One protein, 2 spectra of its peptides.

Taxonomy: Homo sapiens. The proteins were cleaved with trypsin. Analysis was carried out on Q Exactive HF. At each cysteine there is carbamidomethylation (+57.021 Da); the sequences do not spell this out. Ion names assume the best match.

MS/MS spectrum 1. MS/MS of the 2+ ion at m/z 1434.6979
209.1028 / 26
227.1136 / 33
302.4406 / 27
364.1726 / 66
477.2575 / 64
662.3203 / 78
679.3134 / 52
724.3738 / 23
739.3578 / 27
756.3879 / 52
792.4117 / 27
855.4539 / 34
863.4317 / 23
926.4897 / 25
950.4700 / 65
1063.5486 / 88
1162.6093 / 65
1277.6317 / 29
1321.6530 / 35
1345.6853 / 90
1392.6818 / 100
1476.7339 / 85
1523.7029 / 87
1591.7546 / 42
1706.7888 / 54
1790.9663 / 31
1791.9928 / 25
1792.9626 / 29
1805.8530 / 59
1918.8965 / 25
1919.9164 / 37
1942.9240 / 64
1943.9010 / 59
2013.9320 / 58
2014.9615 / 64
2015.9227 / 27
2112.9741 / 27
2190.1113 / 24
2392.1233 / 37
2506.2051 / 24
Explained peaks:
ion	m/z
y2 +AH	227.11
y3 +H	364.17
y4 +L	477.26
y6 +SD	679.31
y7 +L	792.41
y8 +A	863.43
y9 +S	950.47
y13	1345.69
y14 +M	1476.73
y15 +D	1591.75
y16 +D	1706.79
y18 +HV	1942.92
y19 +A	2013.93
y20 +V	2112.97
b8	756.39
b9 +V	855.45
b10 +A	926.49
b11 +H	1063.55
b12 +V	1162.61
b13 +D	1277.63
b14 +D	1392.68
b15 +M	1523.70
b18 +PNA	1805.85
b19 +L	1918.90
b22 +SAL	2190.11
b24 +SD	2392.12
b26 2+ +LH	1321.65
y2-H2O	209.10
b8-NH3	739.36
Top hit: VADALTNAVAHVDDMPNALSALSDLHAH (almost certain)

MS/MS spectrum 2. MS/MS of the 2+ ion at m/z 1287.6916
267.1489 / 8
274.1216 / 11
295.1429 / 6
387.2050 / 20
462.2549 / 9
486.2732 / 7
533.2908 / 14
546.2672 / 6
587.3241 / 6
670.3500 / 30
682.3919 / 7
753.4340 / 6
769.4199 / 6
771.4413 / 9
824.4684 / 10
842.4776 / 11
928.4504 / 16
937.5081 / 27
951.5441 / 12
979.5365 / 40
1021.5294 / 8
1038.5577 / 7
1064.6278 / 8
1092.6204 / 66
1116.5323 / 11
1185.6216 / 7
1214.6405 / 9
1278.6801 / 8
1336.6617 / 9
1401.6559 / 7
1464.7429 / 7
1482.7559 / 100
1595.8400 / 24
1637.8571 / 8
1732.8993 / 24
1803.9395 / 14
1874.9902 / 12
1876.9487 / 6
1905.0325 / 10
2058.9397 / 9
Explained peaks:
ion	m/z
y4	462.25
y5 +A	533.29
y6 +H	670.35
y7 +V	769.42
y9 +PA	937.51
y10 +T	1038.56
y11 +F	1185.62
y14 +PAE	1482.76
y15 +L	1595.84
y16 +H	1732.90
y17 +A	1803.94
b2 +CL	274.12
b3 +L	387.21
b4 +V	486.27
b5 +T	587.32
b7 +LA	771.44
b8 +A	842.48
b9 +H	979.54
b10 +L	1092.62
b15	1637.86
b18 +PAV	1905.03
b23 2+	1214.64
y14-H2O	1464.74
b6-H2O	682.39
b7-H2O	753.43
b8-H2O	824.47
a9	951.54
a10	1064.63
p-H2O 2+	1278.68
Top hit: CLLVTLAAHLPAEFTPAVHASLDK (almost certain)

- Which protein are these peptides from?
  Hemoglobin subunit alpha (HBA1, P69905).

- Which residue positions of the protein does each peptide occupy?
  VADALTNAVAHVDDMPNALSALSDLHAH (63-90), CLLVTLAAHLPAEFTPAVHASLDK (105-128).

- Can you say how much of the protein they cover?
  52 of 142 amino acid residues (37%).